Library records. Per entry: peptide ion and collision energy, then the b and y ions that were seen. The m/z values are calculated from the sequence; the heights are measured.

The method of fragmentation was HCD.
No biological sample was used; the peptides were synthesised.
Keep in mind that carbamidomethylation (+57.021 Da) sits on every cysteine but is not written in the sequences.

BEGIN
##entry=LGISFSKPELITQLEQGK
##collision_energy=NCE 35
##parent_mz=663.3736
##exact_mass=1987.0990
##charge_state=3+
#1 m/z 147.11 | intensity 762 | id y1+
#2 m/z 171.11 | intensity 787 | id b2+
#3 m/z 204.13 | intensity 410 | id y2+
#4 m/z 284.20 | intensity 373 | id b3+
#5 m/z 332.19 | intensity 445 | id y3+
#6 m/z 351.69 | intensity 92 | id y6++
#7 m/z 371.23 | intensity 119 | id b4+
#8 m/z 461.24 | intensity 999 | id y4+
#9 m/z 574.32 | intensity 507 | id y5+
#10 m/z 628.35 | intensity 298 | id y11++
#11 m/z 692.40 | intensity 130 | id y12++
#12 m/z 702.38 | intensity 397 | id y6+
#13 m/z 803.43 | intensity 715 | id y7+
#14 m/z 809.45 | intensity 161 | id y14++
#15 m/z 852.96 | intensity 235 | id y15++
#16 m/z 916.51 | intensity 205 | id y8+
#17 m/z 938.01 | intensity 173 | id y17++
#18 m/z 959.52 | intensity 134 | id b9+
#19 m/z 1072.60 | intensity 241 | id b10+
#20 m/z 1255.69 | intensity 644 | id y11+
END

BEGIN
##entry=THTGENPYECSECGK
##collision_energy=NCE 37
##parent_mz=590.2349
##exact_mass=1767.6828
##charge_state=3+
#1 m/z 147.11 | intensity 37 | id y1+
#2 m/z 204.13 | intensity 87 | id y2+
#3 m/z 239.11 | intensity 281 | id b2+
#4 m/z 263.62 | intensity 7 | id b5++
#5 m/z 320.64 | intensity 26 | id b6++
#6 m/z 340.16 | intensity 89 | id b3+
#7 m/z 364.16 | intensity 345 | id y3+
#8 m/z 369.16 | intensity 36 | id b7++
#9 m/z 370.64 | intensity 16 | id y6++
#10 m/z 397.18 | intensity 24 | id b4+
#11 m/z 493.21 | intensity 87 | id y4+
#12 m/z 526.23 | intensity 127 | id b5+
#13 m/z 565.22 | intensity 32 | id y9++
#14 m/z 580.24 | intensity 203 | id y5+
#15 m/z 640.27 | intensity 999 | id b6+
#16 m/z 703.27 | intensity 4 | id b12++
#17 m/z 737.32 | intensity 30 | id b7+
#18 m/z 740.27 | intensity 263 | id y6+
#19 m/z 869.31 | intensity 310 | id y7+
#20 m/z 900.38 | intensity 18 | id b8+
#21 m/z 1029.43 | intensity 14 | id b9+
#22 m/z 1032.38 | intensity 74 | id y8+
#23 m/z 1129.43 | intensity 9 | id y9+
END

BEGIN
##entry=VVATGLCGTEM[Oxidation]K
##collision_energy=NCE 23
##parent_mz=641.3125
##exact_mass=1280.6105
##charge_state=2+
#1 m/z 147.11 | intensity 61 | id y1+
#2 m/z 199.14 | intensity 727 | id b2+
#3 m/z 270.18 | intensity 319 | id b3+
#4 m/z 294.15 | intensity 68 | id y2+
#5 m/z 371.23 | intensity 168 | id b4+
#6 m/z 423.19 | intensity 39 | id y3+
#7 m/z 428.25 | intensity 50 | id b5+
#8 m/z 456.20 | intensity 36 | id y8++
#9 m/z 506.73 | intensity 184 | id y9++
#10 m/z 524.24 | intensity 51 | id y4+
#11 m/z 541.33 | intensity 102 | id b6+
#12 m/z 542.24 | intensity 728 | id y10++
#13 m/z 581.26 | intensity 162 | id y5+
#14 m/z 591.78 | intensity 136 | id y11++
#15 m/z 701.37 | intensity 102 | id b7+
#16 m/z 741.29 | intensity 290 | id y6+
#17 m/z 758.39 | intensity 19 | id b8+
#18 m/z 854.37 | intensity 118 | id y7+
#19 m/z 911.40 | intensity 438 | id y8+
#20 m/z 988.48 | intensity 16 | id b10+
#21 m/z 1012.44 | intensity 424 | id y9+
#22 m/z 1083.48 | intensity 999 | id y10+
#23 m/z 1135.51 | intensity 29 | id b11+
#24 m/z 1182.55 | intensity 25 | id y11+
END